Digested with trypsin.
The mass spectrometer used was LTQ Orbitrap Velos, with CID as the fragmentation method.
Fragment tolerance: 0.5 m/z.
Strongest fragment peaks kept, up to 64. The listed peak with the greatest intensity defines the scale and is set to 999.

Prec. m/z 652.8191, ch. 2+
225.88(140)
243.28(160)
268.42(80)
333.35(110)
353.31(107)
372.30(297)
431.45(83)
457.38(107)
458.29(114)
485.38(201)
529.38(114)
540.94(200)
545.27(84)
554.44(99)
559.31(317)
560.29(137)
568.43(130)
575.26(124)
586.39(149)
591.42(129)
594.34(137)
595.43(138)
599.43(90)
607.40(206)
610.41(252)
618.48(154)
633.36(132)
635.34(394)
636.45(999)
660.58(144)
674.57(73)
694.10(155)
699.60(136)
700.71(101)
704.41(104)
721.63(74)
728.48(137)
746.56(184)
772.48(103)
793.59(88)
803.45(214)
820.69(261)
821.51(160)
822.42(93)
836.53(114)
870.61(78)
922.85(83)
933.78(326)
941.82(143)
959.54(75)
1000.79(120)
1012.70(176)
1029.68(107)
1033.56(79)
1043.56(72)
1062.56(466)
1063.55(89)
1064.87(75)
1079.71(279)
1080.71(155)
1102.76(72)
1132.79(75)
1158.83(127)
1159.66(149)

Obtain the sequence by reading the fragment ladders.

Neutral mass 1303.624 Da (precursor m/z 652.8191, 2+).

y series, read from the C-terminus, starting from water plus a proton (19.018):
y2 333.35: +314.33 = a gap consistent with K/Q + W
y4 559.31: +225.96 = a gap consistent with E + P, or L/I + L/I
y5 660.58: +101.27 = T
y6 820.69: +160.11 = C(+57.02)
y7 933.78: +113.09 = L/I
y8 1062.56: +128.78 = E
From the last y ion to the whole peptide (MH+): 242.07 = a gap consistent with E + L/I, or K/Q + N

Starting from a proton (1.007), the b series reads from the N-terminus:
b2 243.28: +242.27 = a gap consistent with E + L/I, or K/Q + N
b3 372.30: +129.02 = E
b4 485.38: +113.08 = L/I
b6 746.56: +261.18 = a gap consistent with C(+57.02) + T, or F + N, or M(+15.99) + N
b? 1158.83: +412.27 = a gap, not read here
MH+ less water exceeds the last b ion by 127.79, corresponding to K/Q

Given the precursor mass, the b ion at 1158.83 and the y ion at 333.35 break bonds that are 186.54 apart: W

That gives [242.27]ELC[Carbamidomethyl]T[225.96]W(K/Q); these steps do not settle the rest. L = Leu or Ile.

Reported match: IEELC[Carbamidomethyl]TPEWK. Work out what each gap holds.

Gap 242.27 -> IE (242.127)
Gap 225.96 -> PE (226.095)
The peptide's calculated mass is 1303.612 Da.

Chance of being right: 99%
Fragment assignments: y2 +WK 333.35; y4 +PE 559.31; y5 +T 660.58; y6 +C[Carbamidomethyl] 820.69; y7 +L 933.78; y8 +E 1062.56; b2 +IE 243.28; b3 +E 372.30; b4 +L 485.38; b6 +C[Carbamidomethyl]T 746.56; b9 +PEW 1158.83; y6-17 803.45; b6-18 728.48; a4 457.38; y4+i 560.29; y6+i 821.51; y8+i 1063.55